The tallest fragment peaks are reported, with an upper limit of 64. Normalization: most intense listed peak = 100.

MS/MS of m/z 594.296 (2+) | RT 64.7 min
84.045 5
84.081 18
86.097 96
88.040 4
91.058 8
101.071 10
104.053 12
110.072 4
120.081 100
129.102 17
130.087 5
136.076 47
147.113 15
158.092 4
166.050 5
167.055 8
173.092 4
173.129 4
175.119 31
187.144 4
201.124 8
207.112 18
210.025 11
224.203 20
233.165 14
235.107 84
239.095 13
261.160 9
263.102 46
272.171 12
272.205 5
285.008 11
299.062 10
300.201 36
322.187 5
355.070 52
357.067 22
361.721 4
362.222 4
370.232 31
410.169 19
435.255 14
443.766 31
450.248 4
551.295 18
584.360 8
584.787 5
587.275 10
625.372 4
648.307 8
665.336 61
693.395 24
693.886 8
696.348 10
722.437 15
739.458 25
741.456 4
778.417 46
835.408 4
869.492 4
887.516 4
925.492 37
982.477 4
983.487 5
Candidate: DFFLNTQFR
Probability correct: 99%
Modified residues: none | Calculated mass: 1186.5771 Da | Explained intensity: 51% | Cleavages seen: 7 of 8 | From protein: Uncharacterized protein sll1526 (sll1526, P74360) | Residues: 285-293 | Precursor neutral mass: 1186.577 Da | Stretches of unproven order: D1-F2
Explained peaks:
84.045 5 imm. Q-NH3
84.081 18 none
86.097 96 imm. L/I
88.040 4 a1
91.058 8 none
101.071 10 imm. Q
104.053 12 none
110.072 4 none
120.081 100 imm. F
129.102 17 none
130.087 5 none
136.076 47 none
147.113 15 none
158.092 4 y1-NH3
166.050 5 none
167.055 8 none
173.092 4 none
173.129 4 none
175.119 31 y1
187.144 4 none
201.124 8 none
207.112 18 none
210.025 11 none
224.203 20 none
233.165 14 int(FL-CO)
235.107 84 a2
239.095 13 none
261.160 9 int(FL)
263.102 46 b2
272.171 12 none
272.205 5 none
285.008 11 none
299.062 10 none
300.201 36 none
322.187 5 y2
355.070 52 none
357.067 22 none
361.721 4 none
362.222 4 none
370.232 31 none
410.169 19 b3
435.255 14 none
443.766 31 none
450.248 4 y3
551.295 18 y4
584.360 8 none
584.787 5 none
587.275 10 none
625.372 4 none
648.307 8 y5-NH3
665.336 61 y5
693.395 24 none
693.886 8 none
696.348 10 none
722.437 15 none
739.458 25 none
741.456 4 none
778.417 46 y6
835.408 4 none
869.492 4 none
887.516 4 none
925.492 37 y7
982.477 4 none
983.487 5 none

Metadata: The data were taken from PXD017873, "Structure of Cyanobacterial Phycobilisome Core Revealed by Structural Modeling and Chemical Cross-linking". The sample analysed here came from Synechocystis sp. PCC 6803 substr. GT-S. The study aims to model the structure of the cyanobacterial phycobilisome core and its coupling to the photosystems. Isolated phycobilisome core preparations were cross-linked with an isotope-coded cross-linker, and the cross-links were identified by mass spectrometry. The cross-link restraints were combined with homology modeling. Recorded for this sample: treatment: BS3 chemical cross-linking. The enzyme used for digestion was trypsin. Mass spectrometer: Q Exactive HF.